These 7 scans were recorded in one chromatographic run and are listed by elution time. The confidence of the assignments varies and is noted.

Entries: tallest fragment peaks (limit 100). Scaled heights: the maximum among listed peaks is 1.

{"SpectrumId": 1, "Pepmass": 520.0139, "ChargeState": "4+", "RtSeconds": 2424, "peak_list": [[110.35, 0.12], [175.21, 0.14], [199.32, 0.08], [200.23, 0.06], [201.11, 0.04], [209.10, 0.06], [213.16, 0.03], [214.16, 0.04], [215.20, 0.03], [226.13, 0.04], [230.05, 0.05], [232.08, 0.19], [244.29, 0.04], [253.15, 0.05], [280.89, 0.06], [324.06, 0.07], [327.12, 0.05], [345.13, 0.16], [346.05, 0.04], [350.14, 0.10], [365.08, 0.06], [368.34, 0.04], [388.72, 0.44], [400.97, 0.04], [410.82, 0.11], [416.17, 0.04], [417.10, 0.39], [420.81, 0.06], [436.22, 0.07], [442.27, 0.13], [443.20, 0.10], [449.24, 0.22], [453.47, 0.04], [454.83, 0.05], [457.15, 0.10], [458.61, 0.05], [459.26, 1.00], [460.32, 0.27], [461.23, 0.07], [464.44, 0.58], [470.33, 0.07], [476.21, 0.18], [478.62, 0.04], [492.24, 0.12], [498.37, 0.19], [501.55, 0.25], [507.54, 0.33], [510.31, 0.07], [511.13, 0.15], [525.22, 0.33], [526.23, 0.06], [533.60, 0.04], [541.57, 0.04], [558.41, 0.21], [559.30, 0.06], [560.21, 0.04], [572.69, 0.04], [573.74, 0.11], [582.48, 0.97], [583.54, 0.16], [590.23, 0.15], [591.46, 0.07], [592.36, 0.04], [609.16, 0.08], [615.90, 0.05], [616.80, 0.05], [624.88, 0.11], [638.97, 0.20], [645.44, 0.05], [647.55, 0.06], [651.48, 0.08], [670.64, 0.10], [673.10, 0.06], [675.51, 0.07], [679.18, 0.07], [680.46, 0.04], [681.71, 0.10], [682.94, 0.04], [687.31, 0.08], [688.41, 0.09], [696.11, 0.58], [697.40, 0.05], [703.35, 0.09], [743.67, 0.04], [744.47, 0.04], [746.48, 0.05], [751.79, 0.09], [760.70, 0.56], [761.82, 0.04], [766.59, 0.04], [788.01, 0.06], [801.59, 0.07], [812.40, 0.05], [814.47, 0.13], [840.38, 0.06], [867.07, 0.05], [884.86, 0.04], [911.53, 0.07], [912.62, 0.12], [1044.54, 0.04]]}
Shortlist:
* RGFN[+0.9840]NIHAHDLNEVNLGR: 85%
* RGFNN[+0.9840]IHAHDLNEVNLGR: 10%
Interpreted peaks (first sequence): 459.26: y4, 582.48: b10^2+, 464.44: b12^3+, 696.11: b12^2+, 760.70: b13^2+, 388.72: b10^3+, 525.22: b9^2+, 507.54: b13^3+, 460.32: y4 13C, 558.41: y5, 638.97: b11^2+, 232.08: y2, 476.21: b4, 345.13: y3, 590.23: b5, 175.21: y1, 442.27: y4-NH3, 573.74: b10-NH3^2+ or b10-H2O^2+, 751.79: b13-NH3^2+ or b13-H2O^2+, 703.35: b6, 687.31: y6, 911.53: b8, 559.30: y5 13C, 840.38: b7, 867.07: b15^2+

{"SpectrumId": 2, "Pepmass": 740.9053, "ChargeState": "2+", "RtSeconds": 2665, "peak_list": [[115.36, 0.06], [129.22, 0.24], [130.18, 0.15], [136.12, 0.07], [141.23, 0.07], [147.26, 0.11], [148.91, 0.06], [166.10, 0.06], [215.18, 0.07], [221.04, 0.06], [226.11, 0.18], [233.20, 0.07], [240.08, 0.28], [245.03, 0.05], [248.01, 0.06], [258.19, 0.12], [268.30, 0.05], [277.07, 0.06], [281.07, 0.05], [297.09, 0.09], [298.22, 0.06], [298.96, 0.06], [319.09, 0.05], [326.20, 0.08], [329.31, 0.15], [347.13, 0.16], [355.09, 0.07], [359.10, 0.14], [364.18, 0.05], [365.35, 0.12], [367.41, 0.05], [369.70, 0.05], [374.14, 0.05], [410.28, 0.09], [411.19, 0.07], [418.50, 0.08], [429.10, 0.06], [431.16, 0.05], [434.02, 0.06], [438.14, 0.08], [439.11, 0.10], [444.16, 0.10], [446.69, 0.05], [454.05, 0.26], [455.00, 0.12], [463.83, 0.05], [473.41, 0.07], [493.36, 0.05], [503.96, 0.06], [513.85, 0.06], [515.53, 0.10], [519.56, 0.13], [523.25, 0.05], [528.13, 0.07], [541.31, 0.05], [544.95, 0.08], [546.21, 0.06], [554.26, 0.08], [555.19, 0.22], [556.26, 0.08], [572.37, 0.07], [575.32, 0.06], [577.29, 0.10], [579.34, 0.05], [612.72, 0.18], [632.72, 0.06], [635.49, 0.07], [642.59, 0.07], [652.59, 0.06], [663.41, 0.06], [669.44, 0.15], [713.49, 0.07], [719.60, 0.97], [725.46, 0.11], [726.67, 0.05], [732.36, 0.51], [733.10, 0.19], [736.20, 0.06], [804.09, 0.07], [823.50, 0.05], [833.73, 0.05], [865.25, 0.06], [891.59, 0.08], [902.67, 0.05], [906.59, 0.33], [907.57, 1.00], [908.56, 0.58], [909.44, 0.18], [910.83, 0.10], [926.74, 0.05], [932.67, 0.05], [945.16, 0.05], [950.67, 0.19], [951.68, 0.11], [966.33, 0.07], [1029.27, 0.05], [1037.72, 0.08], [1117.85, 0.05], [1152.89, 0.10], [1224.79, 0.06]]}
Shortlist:
* [+43.0058]-TLADSPKPLPAAEK: 85%
Interpreted peaks: 732.36: precursor-H2O^2+, 129.22: y1-H2O, 950.67: y9, 612.72: y12^2+, 329.31: b3, 519.56: y10^2+, 258.19: b2, 951.68: y9 13C, 147.26: y1, 725.46: y7, 444.16: b4, 515.53: y5, 1037.72: y10, 932.67: y9-H2O

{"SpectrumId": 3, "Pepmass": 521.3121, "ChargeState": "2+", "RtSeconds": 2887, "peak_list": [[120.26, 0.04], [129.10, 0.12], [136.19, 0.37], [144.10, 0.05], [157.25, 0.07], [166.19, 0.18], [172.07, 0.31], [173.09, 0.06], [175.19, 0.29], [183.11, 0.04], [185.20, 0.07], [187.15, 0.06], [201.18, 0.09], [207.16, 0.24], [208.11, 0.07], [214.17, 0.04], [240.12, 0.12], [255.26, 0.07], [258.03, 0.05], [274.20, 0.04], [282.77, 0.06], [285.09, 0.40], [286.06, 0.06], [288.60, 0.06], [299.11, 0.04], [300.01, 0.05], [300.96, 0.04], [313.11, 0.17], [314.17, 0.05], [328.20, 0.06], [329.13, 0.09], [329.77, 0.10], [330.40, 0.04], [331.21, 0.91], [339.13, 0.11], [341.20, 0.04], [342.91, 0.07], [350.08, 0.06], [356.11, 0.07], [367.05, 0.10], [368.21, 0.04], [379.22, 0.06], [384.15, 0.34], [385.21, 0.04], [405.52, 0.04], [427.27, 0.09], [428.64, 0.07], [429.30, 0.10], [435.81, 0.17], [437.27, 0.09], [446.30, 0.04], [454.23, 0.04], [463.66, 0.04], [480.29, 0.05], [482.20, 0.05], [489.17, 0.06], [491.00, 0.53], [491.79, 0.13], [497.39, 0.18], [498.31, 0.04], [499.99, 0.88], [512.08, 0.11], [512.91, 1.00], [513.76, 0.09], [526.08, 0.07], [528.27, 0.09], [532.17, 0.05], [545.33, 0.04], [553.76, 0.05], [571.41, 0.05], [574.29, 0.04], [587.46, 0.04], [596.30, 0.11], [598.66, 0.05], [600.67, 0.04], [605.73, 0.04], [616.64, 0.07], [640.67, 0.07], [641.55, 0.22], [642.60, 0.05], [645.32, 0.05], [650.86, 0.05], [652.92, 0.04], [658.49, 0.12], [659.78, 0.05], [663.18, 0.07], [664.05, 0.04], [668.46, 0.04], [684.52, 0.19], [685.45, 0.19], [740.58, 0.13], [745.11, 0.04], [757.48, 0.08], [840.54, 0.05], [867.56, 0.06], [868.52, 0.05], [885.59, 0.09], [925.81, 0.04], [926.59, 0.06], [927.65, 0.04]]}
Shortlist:
* [+43.0058]-QLVLVDRR: 90%
Interpreted peaks: 331.21: y2, 285.09: b2, 384.15: b3, 172.07: b1, 175.19: y1, 497.39: b4, 313.11: y2-H2O, 435.81: y7^2+, 658.49: y5, 596.30: b5, 429.30: y3-NH3, 367.05: b3-NH3, 329.77: y5^2+, 528.27: y4-NH3, 757.48: y6, 867.56: b7, 480.29: b4-NH3, 144.10: a1, 498.31: b4 13C, 385.21: b3 13C, 545.33: y4, 446.30: y3

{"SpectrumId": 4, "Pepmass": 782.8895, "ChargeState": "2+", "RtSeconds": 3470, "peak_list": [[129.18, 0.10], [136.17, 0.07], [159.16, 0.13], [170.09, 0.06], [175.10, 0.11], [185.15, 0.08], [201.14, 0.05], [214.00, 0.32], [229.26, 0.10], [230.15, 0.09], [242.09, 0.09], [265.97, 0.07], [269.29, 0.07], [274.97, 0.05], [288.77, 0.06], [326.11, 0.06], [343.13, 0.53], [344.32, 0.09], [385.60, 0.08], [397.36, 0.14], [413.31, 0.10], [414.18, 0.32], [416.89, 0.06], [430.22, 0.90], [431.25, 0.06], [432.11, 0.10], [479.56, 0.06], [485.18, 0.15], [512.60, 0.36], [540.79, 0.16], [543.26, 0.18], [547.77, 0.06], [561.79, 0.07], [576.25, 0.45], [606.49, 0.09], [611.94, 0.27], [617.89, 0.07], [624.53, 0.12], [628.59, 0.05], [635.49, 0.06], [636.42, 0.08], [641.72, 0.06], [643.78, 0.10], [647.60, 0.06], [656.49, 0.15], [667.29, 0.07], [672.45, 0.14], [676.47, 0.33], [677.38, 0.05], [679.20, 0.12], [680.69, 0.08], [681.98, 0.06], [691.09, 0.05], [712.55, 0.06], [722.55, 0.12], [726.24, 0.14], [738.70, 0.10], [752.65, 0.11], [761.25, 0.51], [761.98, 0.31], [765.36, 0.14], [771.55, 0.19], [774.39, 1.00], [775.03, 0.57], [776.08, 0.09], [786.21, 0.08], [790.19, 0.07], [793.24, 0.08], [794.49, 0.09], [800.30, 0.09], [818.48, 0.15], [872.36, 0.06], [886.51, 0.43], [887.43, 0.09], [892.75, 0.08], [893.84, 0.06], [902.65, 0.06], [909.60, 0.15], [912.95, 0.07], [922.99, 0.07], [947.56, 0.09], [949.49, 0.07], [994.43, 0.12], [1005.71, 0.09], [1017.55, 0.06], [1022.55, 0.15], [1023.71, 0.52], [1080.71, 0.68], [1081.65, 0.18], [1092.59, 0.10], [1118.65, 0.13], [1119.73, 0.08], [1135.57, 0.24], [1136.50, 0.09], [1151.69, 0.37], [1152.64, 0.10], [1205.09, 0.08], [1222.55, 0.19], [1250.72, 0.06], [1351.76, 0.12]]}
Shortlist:
* [+43.0058]-AVEAAGHDDLLPGTR: 85%
Interpreted peaks: 430.22: y4, 1080.71: y10, 343.13: b3, 1023.71: y9, 576.25: y11^2+, 886.51: y8, 1151.69: y11, 512.60: y9^2+, 676.47: y13^2+, 214.00: b2, 414.18: b4, 611.94: y12^2+, 1135.57: b11, 1222.55: y12, 771.55: y7, 543.26: y5, 1081.65: y10 13C, 540.79: y10^2+, 656.49: y6, 485.18: b5, 1022.55: b10, 679.20: b7, 1351.76: y13, 175.10: y1, 1152.64: y11 13C, 413.31: y4-NH3, 1136.50: b11 13C, 794.49: b8, 887.43: y8 13C, 431.25: y4 13C

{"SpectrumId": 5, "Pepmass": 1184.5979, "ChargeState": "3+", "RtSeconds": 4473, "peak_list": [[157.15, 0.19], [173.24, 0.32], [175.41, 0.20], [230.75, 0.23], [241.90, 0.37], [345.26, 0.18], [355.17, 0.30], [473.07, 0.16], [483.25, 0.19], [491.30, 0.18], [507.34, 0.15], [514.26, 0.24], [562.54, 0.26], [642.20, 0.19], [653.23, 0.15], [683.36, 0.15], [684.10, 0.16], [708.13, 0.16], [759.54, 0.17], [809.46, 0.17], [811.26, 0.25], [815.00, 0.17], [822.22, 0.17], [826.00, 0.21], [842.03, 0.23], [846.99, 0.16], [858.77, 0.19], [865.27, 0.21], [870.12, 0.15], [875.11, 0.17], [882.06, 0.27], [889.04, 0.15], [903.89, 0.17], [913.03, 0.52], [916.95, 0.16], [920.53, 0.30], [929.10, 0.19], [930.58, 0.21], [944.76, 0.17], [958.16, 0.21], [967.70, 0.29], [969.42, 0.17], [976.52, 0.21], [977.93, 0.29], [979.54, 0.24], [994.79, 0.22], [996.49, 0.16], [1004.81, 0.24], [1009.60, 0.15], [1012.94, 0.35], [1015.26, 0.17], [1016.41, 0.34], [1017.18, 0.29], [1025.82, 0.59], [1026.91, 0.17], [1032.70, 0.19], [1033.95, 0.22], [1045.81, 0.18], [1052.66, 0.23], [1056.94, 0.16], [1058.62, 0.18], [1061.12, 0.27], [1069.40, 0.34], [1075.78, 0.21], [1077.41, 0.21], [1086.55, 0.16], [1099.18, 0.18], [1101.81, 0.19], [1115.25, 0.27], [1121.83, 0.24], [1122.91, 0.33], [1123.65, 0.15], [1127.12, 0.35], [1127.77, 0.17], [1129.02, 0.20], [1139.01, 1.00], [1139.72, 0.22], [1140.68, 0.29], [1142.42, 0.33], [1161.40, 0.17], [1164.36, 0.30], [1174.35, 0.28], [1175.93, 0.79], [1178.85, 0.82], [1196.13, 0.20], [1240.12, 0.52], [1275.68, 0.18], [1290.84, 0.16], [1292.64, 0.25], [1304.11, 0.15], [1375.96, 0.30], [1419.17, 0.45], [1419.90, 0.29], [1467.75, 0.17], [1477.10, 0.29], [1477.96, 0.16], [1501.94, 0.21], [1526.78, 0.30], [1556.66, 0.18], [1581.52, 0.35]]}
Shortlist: no confident match

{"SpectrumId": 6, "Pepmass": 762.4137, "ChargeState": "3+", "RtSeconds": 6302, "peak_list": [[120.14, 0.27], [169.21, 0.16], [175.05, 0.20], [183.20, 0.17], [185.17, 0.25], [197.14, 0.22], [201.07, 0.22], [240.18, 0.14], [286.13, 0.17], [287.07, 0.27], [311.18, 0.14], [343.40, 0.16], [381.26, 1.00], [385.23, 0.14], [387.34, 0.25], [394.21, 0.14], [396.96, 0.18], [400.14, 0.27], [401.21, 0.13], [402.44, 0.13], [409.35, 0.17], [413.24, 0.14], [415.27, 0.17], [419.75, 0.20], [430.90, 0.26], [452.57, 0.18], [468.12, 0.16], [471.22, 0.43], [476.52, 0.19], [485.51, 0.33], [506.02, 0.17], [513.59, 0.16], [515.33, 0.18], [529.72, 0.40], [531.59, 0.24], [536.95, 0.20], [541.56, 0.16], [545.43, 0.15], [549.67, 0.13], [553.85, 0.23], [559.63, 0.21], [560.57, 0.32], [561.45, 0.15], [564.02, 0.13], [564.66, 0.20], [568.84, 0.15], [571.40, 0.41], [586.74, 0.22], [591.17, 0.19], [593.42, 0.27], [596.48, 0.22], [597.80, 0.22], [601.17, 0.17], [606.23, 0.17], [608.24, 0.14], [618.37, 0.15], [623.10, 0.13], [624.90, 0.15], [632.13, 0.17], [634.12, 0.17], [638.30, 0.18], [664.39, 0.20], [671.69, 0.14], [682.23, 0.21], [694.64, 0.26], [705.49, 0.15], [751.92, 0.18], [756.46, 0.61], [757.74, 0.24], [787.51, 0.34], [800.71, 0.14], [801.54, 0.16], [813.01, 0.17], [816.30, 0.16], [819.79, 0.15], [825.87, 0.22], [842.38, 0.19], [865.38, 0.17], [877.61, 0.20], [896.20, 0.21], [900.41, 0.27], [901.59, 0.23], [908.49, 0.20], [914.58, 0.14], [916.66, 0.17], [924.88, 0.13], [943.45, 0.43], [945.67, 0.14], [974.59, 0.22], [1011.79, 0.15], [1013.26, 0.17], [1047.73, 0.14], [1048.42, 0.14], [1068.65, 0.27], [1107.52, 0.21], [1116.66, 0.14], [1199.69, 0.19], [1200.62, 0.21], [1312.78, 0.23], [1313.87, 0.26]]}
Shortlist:
* [+43.0058]-DQLAAGTRLDDLLVPAFATVR: 90%
Interpreted peaks: 381.26: y7^2+, 756.46: precursor-H2O^3+, 471.22: b4, 943.45: y18^2+, 529.72: y14^3+, 485.51: b9^2+, 593.42: y5, 400.14: b3, 287.07: b2, 120.14: F immonium, 430.90: y8^2+, 175.05: y1, 908.49: y17^2+, 664.39: y6

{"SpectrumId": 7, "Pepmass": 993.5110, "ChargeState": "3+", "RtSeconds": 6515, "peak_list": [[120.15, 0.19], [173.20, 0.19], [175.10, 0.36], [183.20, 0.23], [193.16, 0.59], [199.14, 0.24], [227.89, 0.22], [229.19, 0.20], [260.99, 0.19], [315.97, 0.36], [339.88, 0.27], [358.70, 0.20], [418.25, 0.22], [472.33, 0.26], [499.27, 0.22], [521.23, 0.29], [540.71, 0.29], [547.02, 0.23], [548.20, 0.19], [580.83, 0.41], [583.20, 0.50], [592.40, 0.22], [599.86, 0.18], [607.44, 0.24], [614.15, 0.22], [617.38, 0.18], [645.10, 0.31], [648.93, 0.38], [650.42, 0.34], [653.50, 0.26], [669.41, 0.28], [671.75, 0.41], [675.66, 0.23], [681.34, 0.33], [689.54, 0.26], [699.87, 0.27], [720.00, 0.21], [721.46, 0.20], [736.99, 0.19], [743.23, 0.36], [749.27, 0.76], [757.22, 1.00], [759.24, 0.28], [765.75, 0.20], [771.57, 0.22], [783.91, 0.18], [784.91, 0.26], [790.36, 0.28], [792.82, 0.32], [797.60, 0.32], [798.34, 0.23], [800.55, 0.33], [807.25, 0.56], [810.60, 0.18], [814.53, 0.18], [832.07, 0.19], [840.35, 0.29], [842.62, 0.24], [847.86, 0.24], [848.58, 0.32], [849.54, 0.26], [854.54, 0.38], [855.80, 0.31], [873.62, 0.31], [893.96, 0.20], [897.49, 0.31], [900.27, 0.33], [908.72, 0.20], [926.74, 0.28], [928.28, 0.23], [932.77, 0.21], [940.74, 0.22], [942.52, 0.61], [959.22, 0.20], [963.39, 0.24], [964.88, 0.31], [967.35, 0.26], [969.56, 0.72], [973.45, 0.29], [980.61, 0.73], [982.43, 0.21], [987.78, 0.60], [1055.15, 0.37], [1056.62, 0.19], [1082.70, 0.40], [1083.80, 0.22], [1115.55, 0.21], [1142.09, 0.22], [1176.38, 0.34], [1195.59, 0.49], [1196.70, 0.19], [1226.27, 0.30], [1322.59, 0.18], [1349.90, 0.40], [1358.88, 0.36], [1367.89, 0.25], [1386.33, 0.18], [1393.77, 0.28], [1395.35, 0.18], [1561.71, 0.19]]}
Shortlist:
* [+43.0058]-KIDGMKPIDVVTGDVTALLDGFRETASS: 50%
* KIDGMK[+43.0058]PIDVVTGDVTALLDGFRETASS: 10%
* K[+43.0058]IDGMKPIDVVTGDVTALLDGFRETASS: 5%
Interpreted peaks (first sequence): 757.22: b14^2+, 969.56: y9, 987.78: precursor-H2O^3+, 193.16: y2, 1195.59: y11, 1082.70: y10, 854.54: y8, 650.42: y6, 797.60: y7 or b15-H2O^2+, 926.74: b8, 1393.77: b26^2+, 1367.89: y13, 229.19: b4^2+, 358.70: b6^2+, 1196.70: y11 13C, 120.15: F immonium, 1395.35: y27-H2O^2+

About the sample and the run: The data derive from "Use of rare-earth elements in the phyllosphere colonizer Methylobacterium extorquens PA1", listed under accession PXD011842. This one is from Methylorubrum extorquens PA1. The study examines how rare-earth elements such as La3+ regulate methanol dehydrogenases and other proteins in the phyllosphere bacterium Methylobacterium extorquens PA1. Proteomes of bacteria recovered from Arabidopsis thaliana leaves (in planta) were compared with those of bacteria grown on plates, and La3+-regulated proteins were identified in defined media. Conditions of this sample: strain: PA1; material: bacterial cells. Digested with trypsin. MS2 spectra: HCD, acquired on Orbitrap Fusion. Low-resolution MS/MS; allow 0.5 m/z on fragment masses.